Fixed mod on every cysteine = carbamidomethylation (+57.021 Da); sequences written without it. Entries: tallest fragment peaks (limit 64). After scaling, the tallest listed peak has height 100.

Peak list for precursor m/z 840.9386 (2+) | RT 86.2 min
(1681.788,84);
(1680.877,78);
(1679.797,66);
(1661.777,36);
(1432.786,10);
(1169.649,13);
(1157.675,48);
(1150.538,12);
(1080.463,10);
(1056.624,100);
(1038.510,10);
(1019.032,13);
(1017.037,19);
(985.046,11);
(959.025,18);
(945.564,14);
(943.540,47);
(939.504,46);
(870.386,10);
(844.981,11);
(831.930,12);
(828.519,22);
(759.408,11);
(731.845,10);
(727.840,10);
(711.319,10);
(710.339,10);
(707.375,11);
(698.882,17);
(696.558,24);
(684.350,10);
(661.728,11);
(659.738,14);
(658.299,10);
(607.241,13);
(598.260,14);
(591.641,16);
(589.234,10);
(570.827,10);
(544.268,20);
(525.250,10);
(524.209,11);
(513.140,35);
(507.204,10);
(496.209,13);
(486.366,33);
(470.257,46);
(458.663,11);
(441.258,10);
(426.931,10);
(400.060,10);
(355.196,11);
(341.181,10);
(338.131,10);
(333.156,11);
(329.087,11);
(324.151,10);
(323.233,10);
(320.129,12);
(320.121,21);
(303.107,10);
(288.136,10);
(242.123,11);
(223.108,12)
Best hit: YSSWTLDNDILLIK
ID confidence: 99%
Mods: none
Calculated mass: 1679.8770 Da
Intensity explained: 35%
Backbone bonds with an ion: 7 of 13
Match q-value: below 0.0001
Precursor neutral mass: 1679.863 Da
Residues the ladder does not order: N8-I10, L11-K14
Fragment ions: 223.108 [a2], 320.121 [b3-H2O], 338.131 [b3], 486.366 [y4], 524.209 [b4], 570.827 [y10-NH3^2], 607.241 [b5-H2O], 707.375 [y12-NH3^2], 759.408 [y13^2], 828.519 [y7], 831.930 [p-H2O^2], 943.540 [y8], 1056.624 [y9], 1157.675 [y10], 1680.877 [p]

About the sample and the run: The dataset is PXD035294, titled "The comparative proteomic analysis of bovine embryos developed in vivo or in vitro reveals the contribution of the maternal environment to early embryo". The biological source of the sample is Bos taurus. Experimental condition: material: pool of 4 embryos; time: 4-6 cell stage. The protein sample was treated with trypsin for digestion. Spectra were acquired on timsTOF.